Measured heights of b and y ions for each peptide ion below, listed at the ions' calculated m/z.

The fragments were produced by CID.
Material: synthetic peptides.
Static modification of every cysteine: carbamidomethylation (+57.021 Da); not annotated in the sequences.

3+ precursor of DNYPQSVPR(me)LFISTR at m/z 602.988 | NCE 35
230.077[12%] = b2
393.140[12%] = b3
476.283[2%] = y4
502.306[23%] = y8++
551.840[5%] = y9++
592.807[1%] = b10++
595.356[4%] = y10++
623.351[1%] = y5
659.385[6%] = y11++
707.912[100%] = y12++
789.444[23%] = y13++
804.352[3%] = b7

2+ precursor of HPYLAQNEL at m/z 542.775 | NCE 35
235.119[3%] = b2
261.145[2%] = y2
375.187[5%] = y3
398.182[1%] = b3
412.706[9%] = b7++
477.227[100%] = b8++
503.246[4%] = y4
511.266[9%] = b4
574.283[3%] = y5
582.303[7%] = b5
687.367[1%] = y6
710.362[15%] = b6
824.405[6%] = b7
850.430[2%] = y7
953.448[11%] = b8

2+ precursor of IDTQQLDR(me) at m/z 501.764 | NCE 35
189.135[15%] = y1
229.118[39%] = b2
304.162[33%] = y2
330.166[13%] = b3
337.185[4%] = y5++
387.709[93%] = y6++
417.246[51%] = y3
445.222[9%] = y7++
458.225[13%] = b4
545.304[85%] = y4
586.283[23%] = b5
673.363[35%] = y5
699.367[13%] = b6
774.410[100%] = y6
814.394[15%] = b7
889.437[25%] = y7

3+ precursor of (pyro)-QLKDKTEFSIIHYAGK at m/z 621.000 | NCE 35
204.134[6%] = y2
225.123[2%] = b2
234.626[1%] = b4++
275.171[11%] = y3
288.150[9%] = y5++
344.692[13%] = y6++
349.198[2%] = b6++
353.218[3%] = b3
401.235[7%] = y7++
413.719[7%] = b7++
438.235[38%] = y4
444.751[9%] = y8++
468.245[27%] = b4
487.253[15%] = b8++
518.285[31%] = y9++
530.769[10%] = b9++
575.294[81%] = y5
582.806[7%] = y10++
587.311[21%] = b10++
596.340[15%] = b5
633.330[9%] = y11++
643.853[5%] = b11++
688.378[100%] = y6
697.388[28%] = b6
712.383[48%] = b12++
754.891[37%] = y13++
793.914[28%] = b13++
801.462[31%] = y7
818.938[4%] = y14++
826.430[17%] = b7
829.433[47%] = b14++
857.944[20%] = b15++
888.494[37%] = y8
973.499[11%] = b8
1035.562[13%] = y9
1060.531[9%] = b9
1164.605[2%] = y10
1173.615[10%] = b10
1265.652[1%] = y11
1286.699[7%] = b11

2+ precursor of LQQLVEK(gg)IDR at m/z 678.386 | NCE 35
242.150[25%] = b2
290.146[19%] = y2
370.208[28%] = b3
403.230[21%] = y3
437.243[6%] = y6++
483.293[19%] = b4
557.814[31%] = y8++
582.361[29%] = b5
591.330[2%] = b9++
621.844[49%] = y9++
645.368[43%] = y4
711.404[10%] = b6
774.410[100%] = y5
873.479[78%] = y6
953.541[12%] = b7
986.563[51%] = y7
1066.625[17%] = b8
1114.621[70%] = y8
1181.652[14%] = b9

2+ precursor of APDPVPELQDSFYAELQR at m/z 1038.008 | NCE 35
381.177[3%] = b4
416.262[7%] = y3
480.245[28%] = b5
545.304[7%] = y4
616.341[11%] = y5
706.341[4%] = b7
779.405[16%] = y6
798.389[96%] = y13++
819.425[5%] = b8
847.923[4%] = y14++
896.449[58%] = y15++
926.473[7%] = y7
947.483[4%] = b9
953.963[11%] = y16++
1002.489[11%] = y17++
1013.505[32%] = y8
1062.510[11%] = b10
1128.532[18%] = y9
1256.591[20%] = y10
1296.611[3%] = b12
1369.675[17%] = y11
1459.674[3%] = b13
1498.717[3%] = y12
1595.770[100%] = y13
1659.754[1%] = b15
1791.891[4%] = y15
1906.918[3%] = y16

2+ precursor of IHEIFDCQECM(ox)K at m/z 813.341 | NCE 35
251.150[34%] = b2
380.193[62%] = b3
436.159[2%] = y6++
454.179[12%] = y3
493.277[26%] = b4
583.221[10%] = y4
640.345[24%] = b5
688.270[2%] = y10++
711.280[7%] = y5
740.289[3%] = b11++
755.372[41%] = b6
756.799[55%] = y11++
871.311[45%] = y6
915.403[7%] = b7
986.338[45%] = y7
1043.462[12%] = b8
1133.406[84%] = y8
1172.504[21%] = b9
1246.490[55%] = y9
1332.535[5%] = b10
1375.533[100%] = y10
1479.570[5%] = b11

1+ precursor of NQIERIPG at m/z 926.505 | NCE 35
286.176[2%] = y3
356.193[13%] = b3
442.277[32%] = y4
485.235[6%] = b4
571.320[6%] = y5
641.337[100%] = b5
684.404[3%] = y6
754.421[28%] = b6
812.462[2%] = y7
851.473[1%] = b7

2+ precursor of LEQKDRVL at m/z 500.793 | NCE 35
231.170[2%] = y2
243.134[18%] = b2
315.700[2%] = y5++
371.193[100%] = b3
379.730[30%] = y6++
385.711[19%] = b6++
387.271[44%] = y3
435.246[50%] = b7++
444.251[29%] = y7++
614.314[8%] = b5
630.393[33%] = y5
758.452[36%] = y6
770.416[4%] = b6
869.484[1%] = b7
887.495[3%] = y7

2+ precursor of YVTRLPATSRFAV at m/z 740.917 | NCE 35
263.139[5%] = b2
364.187[2%] = b3
492.293[5%] = y4
520.288[24%] = b4
559.327[12%] = y10++
573.325[54%] = b10++
579.325[5%] = y5
609.851[5%] = y11++
633.372[29%] = b5
646.859[7%] = b11++
659.385[7%] = y12++
680.373[7%] = y6
682.378[34%] = b12++
801.462[7%] = b7
848.462[100%] = y8
902.509[10%] = b8
961.547[39%] = y9
989.541[5%] = b9

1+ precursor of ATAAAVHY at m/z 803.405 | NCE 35
315.166[2%] = b4
319.140[58%] = y2
386.203[7%] = b5
418.208[12%] = y3
485.272[12%] = b6
489.246[7%] = y4
560.283[7%] = y5
622.331[100%] = b7
631.320[7%] = y6

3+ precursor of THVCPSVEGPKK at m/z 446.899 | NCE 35
147.113[5%] = y1
186.634[1%] = y3++
215.145[15%] = y4++
239.114[53%] = b2
275.208[2%] = y2
279.666[7%] = y5++
298.136[3%] = b5++
329.200[11%] = y6++
338.182[19%] = b3
341.652[38%] = b6++
372.261[13%] = y3
391.187[9%] = b7++
421.243[21%] = y8++
429.282[75%] = y4
455.708[4%] = b8++
484.219[4%] = b9++
498.213[34%] = b4
501.258[29%] = y9++
532.745[2%] = b10++
550.792[100%] = y10++
558.325[98%] = y5
595.266[2%] = b5
596.793[6%] = b11++
619.322[10%] = y11++
657.393[32%] = y6
682.298[28%] = b6
744.425[5%] = y7
781.366[20%] = b7
841.478[34%] = y8
910.409[8%] = b8
967.430[4%] = b9

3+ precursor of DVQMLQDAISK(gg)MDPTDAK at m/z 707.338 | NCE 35
215.103[4%] = b2
218.150[2%] = y2
266.142[1%] = y5++
323.656[1%] = y6++
333.177[1%] = y3
343.161[12%] = b3
389.176[4%] = y7++
434.225[1%] = y4
474.202[11%] = b4
510.245[15%] = y8++
531.277[23%] = y5
553.761[32%] = y9++
587.286[17%] = b5
610.303[14%] = y10++
645.822[17%] = y11++
646.304[21%] = y6
672.335[22%] = b11++
715.344[2%] = b6
737.855[6%] = b12++
767.364[33%] = y13++
777.345[11%] = y7
795.369[13%] = b13++
823.906[55%] = y14++
830.371[5%] = b7
843.895[4%] = b14++
889.427[99%] = y15++
894.419[5%] = b15++
901.408[6%] = b8
951.932[11%] = b16++
953.456[100%] = y16++
987.451[7%] = b17++
1002.990[4%] = y17++
1014.492[10%] = b9
1019.483[2%] = y8
1101.525[5%] = b10
1106.515[3%] = y9

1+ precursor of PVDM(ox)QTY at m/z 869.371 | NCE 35
312.155[22%] = b3
411.187[9%] = y3
459.191[43%] = b4
558.223[16%] = y4
587.249[87%] = b5
673.250[14%] = y5
688.297[100%] = b6
772.318[3%] = y6